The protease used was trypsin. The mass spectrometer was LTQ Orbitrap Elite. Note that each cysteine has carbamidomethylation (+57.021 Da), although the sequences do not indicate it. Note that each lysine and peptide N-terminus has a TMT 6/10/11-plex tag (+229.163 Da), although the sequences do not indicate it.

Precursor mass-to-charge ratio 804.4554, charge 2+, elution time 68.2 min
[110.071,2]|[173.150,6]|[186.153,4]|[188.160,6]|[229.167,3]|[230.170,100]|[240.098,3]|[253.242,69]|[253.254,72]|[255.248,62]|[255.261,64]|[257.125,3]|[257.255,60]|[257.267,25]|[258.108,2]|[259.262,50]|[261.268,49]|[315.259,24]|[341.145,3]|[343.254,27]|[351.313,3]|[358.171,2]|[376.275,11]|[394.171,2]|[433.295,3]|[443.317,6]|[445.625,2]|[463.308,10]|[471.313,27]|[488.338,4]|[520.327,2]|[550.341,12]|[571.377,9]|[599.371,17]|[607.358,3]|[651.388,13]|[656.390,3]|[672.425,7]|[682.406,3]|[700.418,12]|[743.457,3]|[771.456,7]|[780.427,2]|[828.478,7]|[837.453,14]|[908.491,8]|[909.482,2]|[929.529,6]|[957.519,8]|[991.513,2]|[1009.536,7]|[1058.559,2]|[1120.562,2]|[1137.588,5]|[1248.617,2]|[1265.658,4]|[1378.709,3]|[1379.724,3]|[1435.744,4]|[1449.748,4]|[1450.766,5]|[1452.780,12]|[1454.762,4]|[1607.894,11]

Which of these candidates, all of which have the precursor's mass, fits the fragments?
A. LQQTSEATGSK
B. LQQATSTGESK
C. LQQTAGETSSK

Select C (LQQTAGETSSK). Matched b and y ions by option: 11 for A, 10 for B and 18 for C.

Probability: 0.99
Ion assignments: 230.170 [cleaved tag] | 471.313 [b2] | 343.254 [b1] | 315.259 [a1] | 599.371 [b3] | 837.453 [y6] | 651.388 [y4] | 550.341 [y3] | 700.418 [b4] | 1607.894 [precursor] | 376.275 [y1] | 463.308 [y2] | 571.377 [a3] | 908.491 [y7] | 957.519 [b7] | 1009.536 [y8] | 771.456 [b5] | 672.425 [a4] | 828.478 [b6] | 443.317 [a2] | 929.529 [a7] | 1137.588 [y9] | 1265.658 [y10] | 240.098 [internal-AGE-18] | 743.457 [a5] | 682.406 [b4-18] | 1248.617 [y10-17] | 1120.562 [y9-17] | 358.171 [internal-QQT] | 780.427 [y5] | 1058.559 [b8] | 258.108 [internal-AGE]